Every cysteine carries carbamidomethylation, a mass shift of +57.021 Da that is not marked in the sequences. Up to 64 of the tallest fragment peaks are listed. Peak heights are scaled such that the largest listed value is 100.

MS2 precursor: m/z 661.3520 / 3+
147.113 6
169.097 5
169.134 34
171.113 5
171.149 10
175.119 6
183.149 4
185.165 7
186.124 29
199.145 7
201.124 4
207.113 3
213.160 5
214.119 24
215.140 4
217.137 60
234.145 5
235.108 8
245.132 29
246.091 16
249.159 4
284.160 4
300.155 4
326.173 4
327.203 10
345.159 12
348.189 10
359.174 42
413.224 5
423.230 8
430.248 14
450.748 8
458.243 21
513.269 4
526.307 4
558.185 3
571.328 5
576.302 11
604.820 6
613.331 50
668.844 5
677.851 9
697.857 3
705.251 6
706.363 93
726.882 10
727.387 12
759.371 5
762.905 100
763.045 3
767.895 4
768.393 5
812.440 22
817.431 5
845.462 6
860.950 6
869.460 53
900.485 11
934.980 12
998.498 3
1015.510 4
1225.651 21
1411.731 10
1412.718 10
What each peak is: 147.113 = y(1) | 171.113 = int. IG | 185.165 = int. VI-CO | 186.124 = int. NV-CO | 213.160 = int. VI | 214.119 = int. NV | 217.137 = a(2) | 234.145 = y(2) | 245.132 = b(2) | 246.091 = int. MN | 300.155 = int. IGE | 326.173 = int. PID | 327.203 = int. NVI | 345.159 = int. MNV | 348.189 = y(3) | 359.174 = b(3) | 430.248 = a(4) | 450.748 = y(8)++ | 458.243 = b(4) | 571.328 = b(5) | 604.820 = y(11)-NH3++ | 613.331 = y(11)++ | 668.844 = y(12)-H2O++ | 677.851 = y(12)++ | 706.363 = y(13)++ | 762.905 = y(14)++ | 812.440 = y(15)++ | 860.950 = y(16)-NH3++ | 869.460 = y(16)++ | 900.485 = y(8) | 934.980 = y(17)++ | 998.498 = y(9)-NH3 | 1015.510 = y(9) | 1225.651 = y(11)
Hits:
1) IMNVIGEPIDERGPINSK - near certain
Matched intensity: 78%
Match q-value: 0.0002
Measured neutral mass: 1981.034 Da
Stretches of unproven order: P8-I9, E11-I15

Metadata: The study's record names Caenorhabditis briggsae and Pristionchus pacificus. Sample details: material: whole animals (gravid adults); genotype: wild type; treatment: IgG control (rabbit IgG); time: adult; extract: immunoprecipitation. The sample was digested using trypsin. The spectra come from Q Exactive Plus, and fragmentation was by HCD.